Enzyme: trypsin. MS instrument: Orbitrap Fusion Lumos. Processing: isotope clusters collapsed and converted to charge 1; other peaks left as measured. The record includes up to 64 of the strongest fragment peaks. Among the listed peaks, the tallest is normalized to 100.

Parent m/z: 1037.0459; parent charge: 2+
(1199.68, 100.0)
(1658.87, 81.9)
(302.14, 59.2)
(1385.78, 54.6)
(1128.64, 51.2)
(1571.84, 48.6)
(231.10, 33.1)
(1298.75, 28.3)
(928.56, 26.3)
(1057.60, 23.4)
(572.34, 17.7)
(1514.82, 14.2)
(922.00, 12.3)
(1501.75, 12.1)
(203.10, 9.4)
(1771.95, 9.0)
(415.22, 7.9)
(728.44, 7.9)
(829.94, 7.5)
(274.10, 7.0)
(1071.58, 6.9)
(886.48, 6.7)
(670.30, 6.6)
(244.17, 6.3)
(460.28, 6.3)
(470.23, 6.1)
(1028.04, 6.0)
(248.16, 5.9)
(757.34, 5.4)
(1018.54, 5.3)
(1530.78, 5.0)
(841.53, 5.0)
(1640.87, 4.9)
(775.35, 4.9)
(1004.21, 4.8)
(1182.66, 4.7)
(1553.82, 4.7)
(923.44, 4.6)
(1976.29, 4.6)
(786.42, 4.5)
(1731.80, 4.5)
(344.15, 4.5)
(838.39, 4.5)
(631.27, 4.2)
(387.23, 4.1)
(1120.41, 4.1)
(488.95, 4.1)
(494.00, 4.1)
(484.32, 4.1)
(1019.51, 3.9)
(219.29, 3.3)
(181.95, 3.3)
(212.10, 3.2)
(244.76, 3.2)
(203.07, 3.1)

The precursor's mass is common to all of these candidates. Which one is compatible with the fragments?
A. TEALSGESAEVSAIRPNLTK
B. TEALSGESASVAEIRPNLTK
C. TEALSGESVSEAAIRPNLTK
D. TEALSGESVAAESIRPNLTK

It's D: TEALSGESVAAESIRPNLTK. Counting the matched b and y ions gives 19 for A, 19 for B, 20 for C and 23 for D.

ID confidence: 0.99
Fragment matches: 1199.68 (y(11)+), 1658.87 (y(16)+), 302.14 (b(3)+), 1385.78 (y(13)+), 1128.64 (y(10)+), 1571.84 (y(15)+), 231.10 (b(2)+), 1298.75 (y(12)+), 928.56 (y(8)+), 1057.60 (y(9)+), 572.34 (y(5)+), 1514.82 (y(14)+), 922.00 (y(18)++), 1501.75 (b(15)+), 203.10 (a(2)+), 1771.95 (y(17)+), 415.22 (b(4)+), 728.44 (y(6)+), 829.94 (y(16)++), 274.10 (int(SGE)), 886.48 (y(17)++), 670.30 (b(7)-H2O+), 1028.04 (p-H2O++), 248.16 (y(2)+), 757.34 (b(8)-H2O+), 841.53 (y(7)+), 1640.87 (y(16)-H2O+), 775.35 (b(8)+), 1553.82 (y(15)-H2O+), 786.42 (y(15)++), 387.23 (a(4)+), 212.10 (int(PN))